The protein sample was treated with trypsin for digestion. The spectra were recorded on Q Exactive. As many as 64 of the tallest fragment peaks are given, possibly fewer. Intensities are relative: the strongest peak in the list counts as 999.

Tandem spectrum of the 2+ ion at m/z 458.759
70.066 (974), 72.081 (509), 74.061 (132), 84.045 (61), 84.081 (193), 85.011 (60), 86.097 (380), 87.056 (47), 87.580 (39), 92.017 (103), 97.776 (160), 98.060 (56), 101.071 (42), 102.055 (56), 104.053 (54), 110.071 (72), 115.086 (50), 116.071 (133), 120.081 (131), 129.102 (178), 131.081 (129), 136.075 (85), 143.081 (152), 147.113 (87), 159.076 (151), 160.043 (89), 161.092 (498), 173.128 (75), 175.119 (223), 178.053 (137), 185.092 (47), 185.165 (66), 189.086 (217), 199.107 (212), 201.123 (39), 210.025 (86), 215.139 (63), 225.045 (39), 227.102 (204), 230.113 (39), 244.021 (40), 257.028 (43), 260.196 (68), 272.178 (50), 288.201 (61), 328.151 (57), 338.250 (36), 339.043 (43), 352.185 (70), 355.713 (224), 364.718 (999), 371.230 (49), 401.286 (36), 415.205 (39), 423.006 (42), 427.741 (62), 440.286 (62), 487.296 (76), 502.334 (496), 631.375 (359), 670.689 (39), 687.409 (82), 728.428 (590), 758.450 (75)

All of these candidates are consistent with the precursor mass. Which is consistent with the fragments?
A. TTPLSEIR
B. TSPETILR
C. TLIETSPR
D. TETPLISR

B, that is, TSPETILR. Counting the matched b and y ions gives 2 for A, 8 for B, 2 for C and 1 for D.

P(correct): 0.99
Labelled peaks:
| m/z | ion |
|---|---|
| 175.119 | y1 |
| 288.201 | y2 |
| 401.286 | y3 |
| 502.334 | y4 |
| 631.375 | y5 |
| 728.428 | y6 |
| 364.718 | y6(2+) |
| 189.086 | b2 |
| 355.713 | y6-H2O(2+) |
| 74.061 | a1 |
| 161.092 | a2 |
| 185.092 | internal SP |
| 199.107 | internal PE-CO |
| 215.139 | internal TI |
| 227.102 | internal PE |
| 328.151 | internal PET |
| 70.066 | immonium P |
| 84.045 | immonium E-H2O |
| 86.097 | immonium L/I |
| 102.055 | immonium E |